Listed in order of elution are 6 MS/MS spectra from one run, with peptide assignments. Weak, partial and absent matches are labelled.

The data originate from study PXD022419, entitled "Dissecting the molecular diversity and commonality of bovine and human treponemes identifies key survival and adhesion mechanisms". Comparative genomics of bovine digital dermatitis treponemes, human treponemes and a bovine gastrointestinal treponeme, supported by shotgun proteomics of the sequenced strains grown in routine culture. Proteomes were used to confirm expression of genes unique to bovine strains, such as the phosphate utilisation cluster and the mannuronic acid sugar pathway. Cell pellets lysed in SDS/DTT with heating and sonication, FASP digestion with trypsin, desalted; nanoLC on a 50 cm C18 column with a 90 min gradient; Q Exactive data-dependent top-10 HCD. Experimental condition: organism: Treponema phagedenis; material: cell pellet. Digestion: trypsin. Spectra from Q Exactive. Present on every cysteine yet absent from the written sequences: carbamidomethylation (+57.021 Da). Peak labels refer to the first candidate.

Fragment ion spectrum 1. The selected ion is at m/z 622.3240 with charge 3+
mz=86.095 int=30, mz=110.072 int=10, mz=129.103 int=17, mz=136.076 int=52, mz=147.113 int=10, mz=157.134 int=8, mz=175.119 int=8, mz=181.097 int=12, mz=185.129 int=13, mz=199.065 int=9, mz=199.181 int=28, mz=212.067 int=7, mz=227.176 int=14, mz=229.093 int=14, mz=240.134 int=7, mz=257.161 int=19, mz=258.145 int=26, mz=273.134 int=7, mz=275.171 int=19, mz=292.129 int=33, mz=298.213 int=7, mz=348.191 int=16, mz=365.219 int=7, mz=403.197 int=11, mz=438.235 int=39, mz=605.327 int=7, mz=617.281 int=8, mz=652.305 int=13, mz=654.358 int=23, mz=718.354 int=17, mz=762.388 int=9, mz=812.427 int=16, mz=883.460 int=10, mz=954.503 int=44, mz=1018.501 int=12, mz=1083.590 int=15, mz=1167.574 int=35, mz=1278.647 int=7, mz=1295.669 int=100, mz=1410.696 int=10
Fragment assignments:
m/z 1295.67: y_11
m/z 438.24: b_4-NH3
m/z 86.10: immonium L/I
m/z 258.15: y_2-H2O
m/z 129.10: y_1-H2O
m/z 1083.59: y_9
m/z 229.09: b_2
m/z 1410.70: y_12
m/z 147.11: y_1
m/z 762.39: y_13^2+
m/z 212.07: b_2-NH3
m/z 1278.65: y_11-NH3
Top candidate: NNLIDPDDVSRPRPEK [highly likely, 90%]
Molecular formula: C78H129N25O28
Order taken from the database: P6-D7, D8-E15

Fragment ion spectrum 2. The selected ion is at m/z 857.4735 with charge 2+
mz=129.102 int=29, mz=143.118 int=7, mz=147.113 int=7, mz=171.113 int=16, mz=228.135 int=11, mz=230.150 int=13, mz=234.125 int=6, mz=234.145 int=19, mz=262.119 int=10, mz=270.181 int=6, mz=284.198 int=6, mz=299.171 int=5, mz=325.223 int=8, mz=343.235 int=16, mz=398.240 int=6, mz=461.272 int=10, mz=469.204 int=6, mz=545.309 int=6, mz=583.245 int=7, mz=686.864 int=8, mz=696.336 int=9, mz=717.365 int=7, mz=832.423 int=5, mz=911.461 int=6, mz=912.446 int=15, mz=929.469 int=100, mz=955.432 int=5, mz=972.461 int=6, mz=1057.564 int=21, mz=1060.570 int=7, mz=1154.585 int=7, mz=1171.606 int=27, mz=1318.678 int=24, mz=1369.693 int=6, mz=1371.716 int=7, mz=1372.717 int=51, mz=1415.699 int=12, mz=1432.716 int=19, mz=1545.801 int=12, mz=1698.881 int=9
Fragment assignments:
m/z 129.10: y_1-H2O
m/z 343.24: b_3
m/z 230.15: b_2
m/z 325.22: b_3-H2O
m/z 1371.72: y_13
m/z 1060.57: y_10
m/z 147.11: y_1
Top candidate: TKLPDVTANDLEAAKK [highly likely, 90%]
Molecular formula: C74H128N20O26
Order taken from the database: T1-K2, P4-V6, T7-K15
Another precursor seems to contribute: VAINFNKPNQENLSK (2+, m/z 858.46): b_2 171.11, y_2 234.15, b_3 284.20, b_4 398.24, y_4 461.27, b_5 545.31, y_7 832.42, y_8 929.47, y_9 1057.56, y_10 1171.61, y_11 1318.68, b_12 1369.69, y_12 1432.72, y_13 1545.80

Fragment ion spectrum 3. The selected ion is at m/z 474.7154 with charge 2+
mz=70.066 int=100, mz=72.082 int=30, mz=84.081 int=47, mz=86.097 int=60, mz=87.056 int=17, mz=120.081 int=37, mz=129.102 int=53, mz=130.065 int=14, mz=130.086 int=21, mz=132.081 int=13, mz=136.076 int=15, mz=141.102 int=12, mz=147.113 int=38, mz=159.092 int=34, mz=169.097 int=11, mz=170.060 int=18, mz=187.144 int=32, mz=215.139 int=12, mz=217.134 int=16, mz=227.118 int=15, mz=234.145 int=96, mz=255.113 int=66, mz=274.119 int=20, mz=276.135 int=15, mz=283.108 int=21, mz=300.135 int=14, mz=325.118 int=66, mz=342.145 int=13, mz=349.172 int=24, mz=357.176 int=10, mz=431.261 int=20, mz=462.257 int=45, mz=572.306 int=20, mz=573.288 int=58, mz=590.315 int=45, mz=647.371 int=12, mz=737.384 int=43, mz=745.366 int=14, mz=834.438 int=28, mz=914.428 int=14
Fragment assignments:
m/z 129.10: y_1-H2O
m/z 84.08: immonium K-NH3
m/z 147.11: y_1
m/z 159.09: immonium W
m/z 130.09: y_1-NH3
m/z 87.06: immonium N
Top candidate: WAEWNDK [about even, 60%]
Another precursor seems to contribute: NPFQLDSK (2+, m/z 474.74): y_2 234.15, y_3 349.17, y_4 462.26, y_5 590.32, y_6 737.38, y_7 834.44

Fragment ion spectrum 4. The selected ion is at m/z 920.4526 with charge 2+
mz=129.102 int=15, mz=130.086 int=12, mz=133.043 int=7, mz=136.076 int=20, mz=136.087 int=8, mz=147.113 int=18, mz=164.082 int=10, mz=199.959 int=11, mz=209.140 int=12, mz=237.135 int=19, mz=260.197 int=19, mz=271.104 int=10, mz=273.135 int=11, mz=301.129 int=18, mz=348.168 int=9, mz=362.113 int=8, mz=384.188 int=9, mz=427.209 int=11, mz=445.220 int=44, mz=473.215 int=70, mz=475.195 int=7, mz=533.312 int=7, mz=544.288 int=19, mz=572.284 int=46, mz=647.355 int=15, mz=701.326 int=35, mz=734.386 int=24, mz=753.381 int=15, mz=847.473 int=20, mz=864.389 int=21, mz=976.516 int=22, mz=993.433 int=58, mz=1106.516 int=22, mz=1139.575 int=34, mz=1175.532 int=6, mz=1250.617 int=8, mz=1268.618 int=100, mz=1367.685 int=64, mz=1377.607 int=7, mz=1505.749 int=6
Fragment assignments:
m/z 1268.62: y_10
m/z 473.22: b_4
m/z 1367.69: y_11
m/z 993.43: b_8
m/z 572.28: b_5
m/z 445.22: a_4
m/z 701.33: b_6
m/z 1139.58: y_9
m/z 734.39: y_6
m/z 976.52: y_8
m/z 1106.52: b_9
m/z 864.39: b_7
m/z 136.08: immonium Y
m/z 847.47: y_7
m/z 237.14: internal HV
m/z 544.29: a_5
m/z 260.20: y_2
m/z 147.11: y_1
m/z 301.13: internal YH
m/z 647.36: y_5
m/z 129.10: y_1-H2O
m/z 130.09: y_1-NH3
m/z 209.14: internal HV-CO
m/z 273.14: internal YH-CO
m/z 1250.62: y_10-H2O
m/z 362.11: internal SNC
m/z 475.20: internal ISNC
m/z 133.04: immonium C(cam)
m/z 533.31: y_4
m/z 1175.53: b_10-H2O
Top candidate: ATYHVEYEISNCIIK [almost certain, 99%]
Molecular formula: C82H126N20O26S
Order taken from the database: A1-H4, C12-I13

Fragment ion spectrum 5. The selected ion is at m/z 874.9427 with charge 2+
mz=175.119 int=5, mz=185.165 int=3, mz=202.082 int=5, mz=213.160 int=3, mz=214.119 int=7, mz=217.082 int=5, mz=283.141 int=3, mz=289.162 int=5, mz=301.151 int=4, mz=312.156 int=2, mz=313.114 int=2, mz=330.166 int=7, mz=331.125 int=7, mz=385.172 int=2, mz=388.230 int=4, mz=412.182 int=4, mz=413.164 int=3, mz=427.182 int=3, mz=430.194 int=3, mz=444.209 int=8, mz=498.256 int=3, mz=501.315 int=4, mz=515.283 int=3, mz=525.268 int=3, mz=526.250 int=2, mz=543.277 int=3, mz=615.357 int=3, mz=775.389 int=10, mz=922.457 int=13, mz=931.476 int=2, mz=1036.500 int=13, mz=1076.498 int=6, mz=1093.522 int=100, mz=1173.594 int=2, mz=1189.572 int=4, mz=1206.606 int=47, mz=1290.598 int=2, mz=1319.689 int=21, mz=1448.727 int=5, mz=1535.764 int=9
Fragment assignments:
m/z 1093.52: y_9
m/z 1206.61: y_10
m/z 1319.69: y_11
m/z 922.46: y_7
m/z 1036.50: y_8
m/z 775.39: y_6
m/z 1535.76: y_13
m/z 444.21: internal NSEL
m/z 214.12: b_2
m/z 330.17: internal SEL
m/z 331.13: internal NSE
m/z 1076.50: y_9-NH3
m/z 202.08: internal NS
m/z 1448.73: y_12
m/z 217.08: internal SE
m/z 289.16: y_2
m/z 175.12: y_1
m/z 301.15: b_3
m/z 1189.57: y_10-NH3
m/z 412.18: b_4-H2O
m/z 388.23: y_3
m/z 501.32: y_4
m/z 185.17: internal LV-CO
m/z 615.36: y_5
m/z 430.19: b_4
m/z 213.16: internal LV
m/z 283.14: b_3-H2O
m/z 515.28: a_5
m/z 525.27: b_5-H2O
m/z 543.28: b_5
m/z 413.16: b_4-NH3
m/z 526.25: b_5-NH3
m/z 312.16: internal SEL-H2O
m/z 313.11: internal NSE-H2O
Top candidate: VNSELIGNFCNLVNR [almost certain, 99%]
Molecular formula: C74H121N23O24S
Order taken from the database: V1-N2

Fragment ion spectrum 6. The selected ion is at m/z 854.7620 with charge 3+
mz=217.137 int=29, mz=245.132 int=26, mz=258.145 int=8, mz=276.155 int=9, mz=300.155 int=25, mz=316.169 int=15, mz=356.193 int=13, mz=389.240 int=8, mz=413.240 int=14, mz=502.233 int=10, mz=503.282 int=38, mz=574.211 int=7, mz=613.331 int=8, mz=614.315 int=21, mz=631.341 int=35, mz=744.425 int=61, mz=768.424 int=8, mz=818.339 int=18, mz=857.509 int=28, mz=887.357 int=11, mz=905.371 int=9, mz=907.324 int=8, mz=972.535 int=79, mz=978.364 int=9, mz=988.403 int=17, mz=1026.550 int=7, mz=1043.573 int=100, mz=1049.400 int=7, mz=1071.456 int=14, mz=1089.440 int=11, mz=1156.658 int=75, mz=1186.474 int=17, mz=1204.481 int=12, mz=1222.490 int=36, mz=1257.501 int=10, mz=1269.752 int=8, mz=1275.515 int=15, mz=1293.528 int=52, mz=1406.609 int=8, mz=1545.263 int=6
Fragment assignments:
m/z 1043.57: y_9
m/z 972.54: y_8
m/z 1156.66: y_10
m/z 744.43: y_6
m/z 1293.53: b_13
m/z 503.28: y_4
m/z 1222.49: b_12
m/z 631.34: y_5
m/z 217.14: a_2
m/z 857.51: y_7
m/z 245.13: b_2
m/z 300.16: internal DAI
m/z 614.32: y_5-NH3
m/z 818.34: b_8
m/z 988.40: b_10-H2O
m/z 316.17: b_3
m/z 1275.52: b_13-H2O
m/z 413.24: internal DAIL
m/z 356.19: internal IQN
m/z 1204.48: b_12-H2O
m/z 887.36: b_9-H2O
m/z 502.23: b_5
m/z 905.37: b_9
m/z 276.16: y_2
m/z 1406.61: b_14
m/z 1269.75: y_11
m/z 389.24: y_3
m/z 613.33: y_5-H2O
m/z 258.15: y_2-H2O
m/z 1026.55: y_9-NH3
Top candidate: IMAADSNDSTTDAILADIIQNLEK [almost certain, 99%]
Molecular formula: C107H180N28O42S
Order taken from the database: I1-M2, A4-D5, S6-D8, T10-D12, E23-K24